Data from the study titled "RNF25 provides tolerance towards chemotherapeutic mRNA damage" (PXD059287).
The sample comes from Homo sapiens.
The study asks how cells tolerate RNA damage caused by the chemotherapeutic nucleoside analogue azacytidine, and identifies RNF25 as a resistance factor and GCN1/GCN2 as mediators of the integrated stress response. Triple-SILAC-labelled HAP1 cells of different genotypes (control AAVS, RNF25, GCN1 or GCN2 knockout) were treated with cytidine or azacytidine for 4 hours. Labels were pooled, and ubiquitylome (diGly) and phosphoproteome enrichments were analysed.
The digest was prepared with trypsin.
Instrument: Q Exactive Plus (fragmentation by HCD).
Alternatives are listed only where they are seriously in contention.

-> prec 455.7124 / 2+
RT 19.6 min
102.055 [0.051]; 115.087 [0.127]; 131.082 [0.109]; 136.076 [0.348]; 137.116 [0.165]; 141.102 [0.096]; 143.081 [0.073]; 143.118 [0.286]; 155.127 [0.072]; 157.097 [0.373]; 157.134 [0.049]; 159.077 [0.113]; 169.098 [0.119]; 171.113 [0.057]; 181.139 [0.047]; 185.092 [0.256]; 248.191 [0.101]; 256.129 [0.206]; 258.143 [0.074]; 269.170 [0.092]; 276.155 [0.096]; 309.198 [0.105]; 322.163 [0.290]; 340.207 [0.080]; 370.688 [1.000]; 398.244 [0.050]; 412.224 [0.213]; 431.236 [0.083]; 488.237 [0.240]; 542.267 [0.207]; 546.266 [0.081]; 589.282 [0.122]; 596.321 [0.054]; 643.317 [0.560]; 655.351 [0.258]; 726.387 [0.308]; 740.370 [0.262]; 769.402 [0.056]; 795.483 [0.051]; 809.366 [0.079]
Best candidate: TGYTPDEK (high)
Elemental formula: C39H59N9O16 | Calculated mass: 909.4080 Da | Intensity explained: 18% | Backbone bonds with an ion: 5 of 7 | From protein: NADH dehydrogenase [ubiquinone] 1 beta subcomplex subunit 6 (NDUFB6, O95139) | Protein positions: 2-9 | Taxon: Homo sapiens | Residues whose order the peaks leave open: P5-D6, E7-K8
Peak identities: 102.055 [Imm-E], 131.082 [a2], 136.076 [Imm-Y], 159.077 [b2], 258.143 [y2-H2O], 276.155 [y2], 488.237 [y4], 589.282 [y5], 809.366 [y7]